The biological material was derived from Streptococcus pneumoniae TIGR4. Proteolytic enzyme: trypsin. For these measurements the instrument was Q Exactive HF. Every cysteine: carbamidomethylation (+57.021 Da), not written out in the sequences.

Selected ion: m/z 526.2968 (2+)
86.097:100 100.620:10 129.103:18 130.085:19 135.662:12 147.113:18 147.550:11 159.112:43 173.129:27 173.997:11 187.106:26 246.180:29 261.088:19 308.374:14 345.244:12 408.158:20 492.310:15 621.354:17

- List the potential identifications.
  {"VSLMEFVVK": "99%"}

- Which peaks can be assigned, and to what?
  y1 = 147.113, y2 = 246.180, y3 = 345.244, y4 = 492.310, y5 = 621.354, b2 = 187.106, y1-NH3 = 130.085, a2 = 159.112, internal ME = 261.088, immonium L/I = 86.097

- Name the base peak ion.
  The annotation at m/z 86.097 is immonium L/I, which stands for the immonium ion of leucine or isoleucine.

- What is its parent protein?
  Trk system potassium uptake protein TrkA (SP_0480, A0A0H2UNN9), residues 150 to 158.

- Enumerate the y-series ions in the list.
  y1, y2, y3, y4 and y5.